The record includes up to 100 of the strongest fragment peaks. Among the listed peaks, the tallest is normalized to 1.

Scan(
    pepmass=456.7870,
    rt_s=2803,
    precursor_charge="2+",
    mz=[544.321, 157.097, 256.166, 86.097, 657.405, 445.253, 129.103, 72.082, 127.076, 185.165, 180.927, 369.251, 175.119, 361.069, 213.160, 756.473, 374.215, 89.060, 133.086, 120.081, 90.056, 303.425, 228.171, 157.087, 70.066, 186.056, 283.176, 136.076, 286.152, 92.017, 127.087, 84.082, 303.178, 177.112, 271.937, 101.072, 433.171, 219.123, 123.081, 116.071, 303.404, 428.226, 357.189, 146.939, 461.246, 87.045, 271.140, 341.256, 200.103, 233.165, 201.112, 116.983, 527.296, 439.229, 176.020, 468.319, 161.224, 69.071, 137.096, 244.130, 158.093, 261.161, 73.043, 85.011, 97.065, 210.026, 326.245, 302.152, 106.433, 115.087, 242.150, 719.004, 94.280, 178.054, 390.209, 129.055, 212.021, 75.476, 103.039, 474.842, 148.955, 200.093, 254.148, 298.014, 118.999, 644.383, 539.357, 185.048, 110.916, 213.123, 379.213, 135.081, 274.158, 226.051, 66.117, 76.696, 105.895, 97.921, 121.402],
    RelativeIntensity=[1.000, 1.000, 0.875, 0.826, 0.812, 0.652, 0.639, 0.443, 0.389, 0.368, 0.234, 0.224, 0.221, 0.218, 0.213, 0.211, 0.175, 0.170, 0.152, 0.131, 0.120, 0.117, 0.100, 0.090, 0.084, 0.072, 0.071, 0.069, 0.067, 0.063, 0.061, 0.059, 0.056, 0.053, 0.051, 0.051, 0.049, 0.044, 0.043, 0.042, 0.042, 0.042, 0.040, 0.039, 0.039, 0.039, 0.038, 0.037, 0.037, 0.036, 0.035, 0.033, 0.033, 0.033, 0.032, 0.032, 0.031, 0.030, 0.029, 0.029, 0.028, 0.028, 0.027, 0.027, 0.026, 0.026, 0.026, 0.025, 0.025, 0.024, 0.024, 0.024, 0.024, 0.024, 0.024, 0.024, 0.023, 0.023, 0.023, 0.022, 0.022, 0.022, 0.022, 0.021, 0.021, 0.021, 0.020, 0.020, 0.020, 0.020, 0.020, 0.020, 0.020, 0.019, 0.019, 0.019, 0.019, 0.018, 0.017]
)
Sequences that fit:
* [Carbamyl]-LVIVAAQR 0.90
PTMs: carbamylation on the N-terminus
Chemical formula: C40H73N13O11
Monoisotopic mass: 911.5553 Da
Share of listed intensity explained: 69%
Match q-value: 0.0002
Protein match: DNA-directed RNA polymerase subunit omega (rpoZ, A0A0S4KZ79)
Residues: 22-29
Organism: Candidatus Nitrospira
Fragment annotation:
| m/z | ion |
|---|---|
| 175.119 | y1 |
| 303.178 | y2 |
| 374.215 | y3 |
| 445.253 | y4 |
| 544.321 | y5 |
| 657.405 | y6 |
| 756.473 | y7 |
| 157.097 | b1 |
| 256.166 | b2 |
| 369.251 | b3 |
| 468.319 | b4 |
| 539.357 | b5 |
| 158.093 | y1-NH3 |
| 286.152 | y2-NH3 |
| 357.189 | y3-NH3 |
| 428.226 | y4-NH3 |
| 527.296 | y5-NH3 |
| 129.103 | a1 |
| 228.171 | a2 |
| 341.256 | a3 |
| 185.165 | int VI-CO |
| 200.103 | int AQ |
| 213.160 | int VI |
| 242.150 | int VAA |
| 271.140 | int AAQ |
| 72.082 | V immonium |
| 86.097 | L/I immonium |
| 101.072 | Q immonium |

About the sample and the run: Sample organism: Candidatus Nitrospira inopinata. Digestion protease: trypsin. Acquired on Q Exactive HF with HCD.